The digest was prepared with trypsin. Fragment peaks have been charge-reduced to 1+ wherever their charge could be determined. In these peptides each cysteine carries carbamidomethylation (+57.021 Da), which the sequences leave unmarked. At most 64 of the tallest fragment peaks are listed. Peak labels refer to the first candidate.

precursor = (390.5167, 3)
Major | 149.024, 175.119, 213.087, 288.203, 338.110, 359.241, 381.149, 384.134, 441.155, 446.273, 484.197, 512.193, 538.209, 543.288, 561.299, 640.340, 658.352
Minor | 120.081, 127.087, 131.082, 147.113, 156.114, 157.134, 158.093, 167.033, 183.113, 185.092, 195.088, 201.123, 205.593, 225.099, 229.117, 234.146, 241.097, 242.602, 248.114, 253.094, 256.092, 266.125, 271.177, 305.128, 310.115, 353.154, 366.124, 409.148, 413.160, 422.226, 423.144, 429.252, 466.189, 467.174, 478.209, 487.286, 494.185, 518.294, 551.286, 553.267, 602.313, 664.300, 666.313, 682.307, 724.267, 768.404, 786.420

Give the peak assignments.
175.119 y1; 288.203 y2; 359.241 y3; 446.273 y4; 561.299 y5; 658.352 y6; 384.134 b3; 441.155 b4; 512.193 b5; 305.128 b6^2; 724.267 b7; 158.093 y1-17; 271.177 y2-17; 543.288 y5-18; 640.340 y6-18; 768.404 y8-18; 366.124 b3-18; 423.144 b4-18; 494.185 b5-18; 413.160 a4; 484.197 a5; 185.092 internal-PD-28; 195.088 internal-HG; 213.087 internal-PD; 225.099 internal-DH-28; 253.094 internal-DH; 266.125 internal-HGA; 310.115 internal-DHG; 381.149 internal-DHGA

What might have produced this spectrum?
MDHGAPDSAIR
Confidence: 0.99